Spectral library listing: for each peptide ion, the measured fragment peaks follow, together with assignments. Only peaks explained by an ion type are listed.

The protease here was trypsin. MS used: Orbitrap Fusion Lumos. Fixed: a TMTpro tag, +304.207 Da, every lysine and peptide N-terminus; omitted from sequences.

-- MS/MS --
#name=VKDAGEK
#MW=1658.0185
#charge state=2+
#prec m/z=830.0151
#Peak m/z	relative abundance %	ion
305.214	23	cleaved tag
376.287	19	a1
404.283	39	b1
451.319	36	y1
604.861	11	b6++
628.377	11	y6++
637.383	26	y3
708.421	75	y4
821.013	20	parent-H2O++
823.446	27	y5
836.584	30	b2
951.611	100	b3
1022.647	27	b4
1079.673	10	b5
1180.719	8	a6
1208.709	33	b6
1255.747	36	y6
Confidence: 0.99

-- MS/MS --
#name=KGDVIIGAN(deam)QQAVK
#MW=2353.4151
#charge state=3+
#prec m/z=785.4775
#Peak m/z	relative abundance %	ion
244.092	7	N(deam)Q internal
305.215	12	cleaved tag
372.152	7	N(deam)QQ internal
451.320	100	y1
455.286	88	b3++
504.821	58	b4++
550.388	43	y2
561.363	91	b5++
617.905	58	b6++
621.425	37	y3
646.414	27	b7++
681.932	29	b8++
682.437	29	b8++ 13C
732.458	11	y4-NH3
739.447	24	b9++
739.950	36	b9++ 13C
749.485	28	y4
803.477	17	b10++
860.524	13	y5-NH3
877.541	22	y5
909.563	13	b3
992.567	12	y6
1008.639	18	b4
1063.612	8	y7
1120.627	19	y8
1233.714	11	y9
1234.810	8	b6
1617.904	6	y13
Confidence: 0.99